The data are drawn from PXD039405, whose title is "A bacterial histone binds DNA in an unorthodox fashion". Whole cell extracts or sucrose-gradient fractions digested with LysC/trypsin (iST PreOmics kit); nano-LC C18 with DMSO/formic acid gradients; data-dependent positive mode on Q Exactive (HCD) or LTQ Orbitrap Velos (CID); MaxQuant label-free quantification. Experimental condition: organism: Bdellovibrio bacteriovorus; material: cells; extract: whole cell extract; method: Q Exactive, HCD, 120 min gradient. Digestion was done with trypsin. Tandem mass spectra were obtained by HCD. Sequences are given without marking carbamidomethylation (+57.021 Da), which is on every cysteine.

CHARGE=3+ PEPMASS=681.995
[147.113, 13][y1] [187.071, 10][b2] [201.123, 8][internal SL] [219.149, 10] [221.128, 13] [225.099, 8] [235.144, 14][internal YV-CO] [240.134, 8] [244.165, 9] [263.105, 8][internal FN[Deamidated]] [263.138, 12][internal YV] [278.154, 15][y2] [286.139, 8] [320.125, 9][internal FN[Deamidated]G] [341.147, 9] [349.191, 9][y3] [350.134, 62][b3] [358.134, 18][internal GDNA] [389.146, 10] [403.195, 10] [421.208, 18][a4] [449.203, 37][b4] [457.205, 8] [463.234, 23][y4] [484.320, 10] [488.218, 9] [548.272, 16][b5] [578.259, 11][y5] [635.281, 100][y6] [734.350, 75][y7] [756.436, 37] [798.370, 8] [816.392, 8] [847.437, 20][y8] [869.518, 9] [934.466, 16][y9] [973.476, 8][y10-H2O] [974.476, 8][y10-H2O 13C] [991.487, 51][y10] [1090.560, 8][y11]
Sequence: ADYVVFN[Deamidated]GSVGSLVGDNAMK, 0.90
PTMs: deamidation on N7; Formula: C89H138N22O31S; Calculated monoisotopic mass: 2042.9619 Da; Matched intensity: 76%; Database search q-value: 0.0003; Protein: Copper-containing nitrite reductase (B9G79_06270, A0A1Z3N6X4); Precursor neutral mass: 2042.963 Da